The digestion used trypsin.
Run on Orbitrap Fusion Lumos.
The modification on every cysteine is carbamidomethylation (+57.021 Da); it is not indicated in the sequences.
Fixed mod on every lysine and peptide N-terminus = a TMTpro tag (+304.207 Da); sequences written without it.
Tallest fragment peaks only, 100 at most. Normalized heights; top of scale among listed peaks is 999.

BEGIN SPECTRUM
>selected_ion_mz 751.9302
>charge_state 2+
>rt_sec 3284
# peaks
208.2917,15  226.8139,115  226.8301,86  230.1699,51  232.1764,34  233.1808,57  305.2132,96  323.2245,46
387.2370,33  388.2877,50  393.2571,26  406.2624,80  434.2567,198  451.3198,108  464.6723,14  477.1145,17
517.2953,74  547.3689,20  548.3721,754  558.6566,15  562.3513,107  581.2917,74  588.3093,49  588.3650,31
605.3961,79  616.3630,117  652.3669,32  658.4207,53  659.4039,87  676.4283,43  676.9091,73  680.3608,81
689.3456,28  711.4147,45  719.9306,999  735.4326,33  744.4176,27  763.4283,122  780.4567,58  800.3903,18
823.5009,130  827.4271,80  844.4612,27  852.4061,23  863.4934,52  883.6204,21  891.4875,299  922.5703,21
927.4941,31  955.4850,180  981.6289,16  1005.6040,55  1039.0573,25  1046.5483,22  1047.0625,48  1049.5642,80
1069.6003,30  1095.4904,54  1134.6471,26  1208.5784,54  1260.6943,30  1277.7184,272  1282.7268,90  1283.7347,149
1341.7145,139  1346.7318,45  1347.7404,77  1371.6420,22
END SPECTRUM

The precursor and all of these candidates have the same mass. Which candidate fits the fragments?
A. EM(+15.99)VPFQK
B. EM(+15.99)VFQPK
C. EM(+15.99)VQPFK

B fits best. A count of matched b and y ions gives 7 for A, 11 for B and 7 for C.

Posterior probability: 0.99
Labelled peaks: 451.3198 (y1), 548.3721 (y2), 676.4283 (y3), 823.5009 (y4), 922.5703 (y5), 1069.6003 (y6), 434.2567 (b1), 581.2917 (b2), 680.3608 (b3), 827.4271 (b4), 955.4850 (b5), 658.4207 (y3-H2O), 659.4039 (y3-NH3), 1005.6040 (y6-CH4SO), 517.2953 (b2-CH4SO), 616.3630 (b3-CH4SO), 763.4283 (b4-CH4SO), 891.4875 (b5-CH4SO), 406.2624 (a1), 652.3669 (a3), 927.4941 (a5), 719.9306 (p-CH4SO++), 305.2132 (cleaved tag)